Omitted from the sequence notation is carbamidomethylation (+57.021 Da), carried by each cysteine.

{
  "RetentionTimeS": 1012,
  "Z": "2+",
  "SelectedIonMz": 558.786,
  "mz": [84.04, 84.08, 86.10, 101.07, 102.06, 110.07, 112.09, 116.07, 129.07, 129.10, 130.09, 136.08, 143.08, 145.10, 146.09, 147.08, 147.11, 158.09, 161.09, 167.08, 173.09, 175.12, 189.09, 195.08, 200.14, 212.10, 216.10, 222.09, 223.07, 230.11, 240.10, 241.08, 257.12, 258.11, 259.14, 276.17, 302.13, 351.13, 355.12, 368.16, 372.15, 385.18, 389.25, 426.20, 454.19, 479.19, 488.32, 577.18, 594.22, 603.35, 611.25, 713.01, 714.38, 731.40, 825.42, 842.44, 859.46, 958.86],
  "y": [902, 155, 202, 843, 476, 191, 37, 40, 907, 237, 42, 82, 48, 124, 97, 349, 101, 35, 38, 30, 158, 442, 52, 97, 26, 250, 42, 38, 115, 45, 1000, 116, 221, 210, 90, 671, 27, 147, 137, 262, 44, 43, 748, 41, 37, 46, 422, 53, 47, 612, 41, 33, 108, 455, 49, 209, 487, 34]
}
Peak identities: {"y1+": 175.12, "y2+": 276.17, "y3+": 389.25, "y4+": 488.32, "y5+": 603.35, "y6+": 731.40, "y7+": 859.46, "b2+": 258.11, "y1-NH3+": 158.09, "y2-NH3+": 259.14, "y6-NH3+": 714.38, "y7-NH3+": 842.44, "b2-H2O+": 240.10, "b2-NH3+": 241.08, "b3-H2O+": 368.16, "b5-H2O+": 611.25, "a1+": 102.06, "a2+": 230.11, "internal QQ": 257.12, "internal QQD": 372.15, "internal QQQ": 385.18, "immonium E-H2O": 84.04, "immonium L/I": 86.10, "immonium Q": 101.07, "immonium R-NH3": 112.09}
First choice: EQQQDVITR - firm
Formula: C45H77N15O18
Monoisotopic mass: 1115.5571 Da
Matched intensity: 69%
Protein: Formate acetyltransferase 1 (pflB, P09373)
Location: 746-754
Organism: Escherichia coli
Order not fixed by the main ion series: E1-Q2

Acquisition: Material from Escherichia coli was analysed. Digestion enzyme: trypsin. Data were collected on Q Exactive.